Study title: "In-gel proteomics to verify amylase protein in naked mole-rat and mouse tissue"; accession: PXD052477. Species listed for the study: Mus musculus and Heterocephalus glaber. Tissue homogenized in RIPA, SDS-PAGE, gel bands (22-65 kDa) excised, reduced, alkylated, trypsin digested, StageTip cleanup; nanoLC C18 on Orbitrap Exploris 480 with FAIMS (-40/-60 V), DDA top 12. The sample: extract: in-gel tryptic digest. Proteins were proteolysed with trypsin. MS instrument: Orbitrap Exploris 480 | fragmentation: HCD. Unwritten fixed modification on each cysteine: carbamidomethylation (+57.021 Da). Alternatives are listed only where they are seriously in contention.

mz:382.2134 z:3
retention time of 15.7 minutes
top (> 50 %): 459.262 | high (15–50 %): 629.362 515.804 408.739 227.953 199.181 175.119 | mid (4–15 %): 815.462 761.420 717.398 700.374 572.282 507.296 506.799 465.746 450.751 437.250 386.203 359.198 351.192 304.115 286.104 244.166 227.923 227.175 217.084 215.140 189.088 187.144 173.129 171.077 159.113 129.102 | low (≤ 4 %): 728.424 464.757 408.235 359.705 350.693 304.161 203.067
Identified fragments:
y1-H2O 129.102
a2 187.144
b2 215.140
y2 244.166
y8^2+ 408.235
y9^2+ 465.746
y6 629.362
y7 728.424
y8 815.462
Call: LTDSVGEKAPK (90%)
Mods: none; Theoretical neutral mass: 1143.6136 Da; Bond coverage: 5 of 10; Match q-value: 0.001; Species: Heterocephalus glaber; Residues the ladder does not order: L1-T2, G6-A9, P10-K11